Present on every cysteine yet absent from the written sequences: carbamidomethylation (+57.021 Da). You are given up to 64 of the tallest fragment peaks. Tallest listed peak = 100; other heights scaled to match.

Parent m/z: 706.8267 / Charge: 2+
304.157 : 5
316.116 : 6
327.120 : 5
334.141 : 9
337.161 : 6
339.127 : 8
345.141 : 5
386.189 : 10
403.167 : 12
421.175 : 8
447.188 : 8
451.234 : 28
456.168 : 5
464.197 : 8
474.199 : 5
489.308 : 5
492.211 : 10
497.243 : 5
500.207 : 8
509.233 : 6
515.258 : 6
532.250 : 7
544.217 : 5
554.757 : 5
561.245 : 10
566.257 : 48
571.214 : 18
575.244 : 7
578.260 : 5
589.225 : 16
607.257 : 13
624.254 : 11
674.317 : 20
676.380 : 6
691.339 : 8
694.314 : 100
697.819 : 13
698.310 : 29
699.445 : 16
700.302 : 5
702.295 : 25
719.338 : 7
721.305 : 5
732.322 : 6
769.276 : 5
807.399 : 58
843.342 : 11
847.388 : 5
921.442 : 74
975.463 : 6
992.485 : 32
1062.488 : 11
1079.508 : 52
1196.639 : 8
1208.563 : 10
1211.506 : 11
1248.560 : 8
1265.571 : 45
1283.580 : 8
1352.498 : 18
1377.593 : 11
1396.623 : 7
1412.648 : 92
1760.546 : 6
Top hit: FGESANLQDFER
Probability correct: 0.99
Chemical formula: C61H89N17O22
Precursor error: +1.4 ppm
Bond coverage: 10 of 11
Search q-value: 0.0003
Observed mass: 1411.639 Da
Termini: one end was not made by the enzyme
Residues the ladder does not order: E11-R12
Assignments: y2 at 304.157, b3 at 334.141, internal-GESA at 345.141, b4-H2O at 403.167, b4 at 421.175, y3 at 451.234, b5-H2O at 474.199, b5 at 492.211, y4 at 566.257, b6-NH3 at 589.225, a7 at 691.339, y5 at 694.314, precursor-H2O++ at 697.819, precursor-NH3++ at 698.310, b7 at 719.338, y6 at 807.399, b8 at 847.388, y7 at 921.442, y8-NH3 at 975.463, y8 at 992.485, y9-NH3 at 1062.488, y9 at 1079.508, y10 at 1208.563, y11-NH3 at 1248.560, y11 at 1265.571, precursor at 1412.648

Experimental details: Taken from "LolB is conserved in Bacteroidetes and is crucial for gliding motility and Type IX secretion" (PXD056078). The sample was prepared from Flavobacterium johnsoniae. The enzyme used for digestion was trypsin. Which instrument? timsTOF Pro.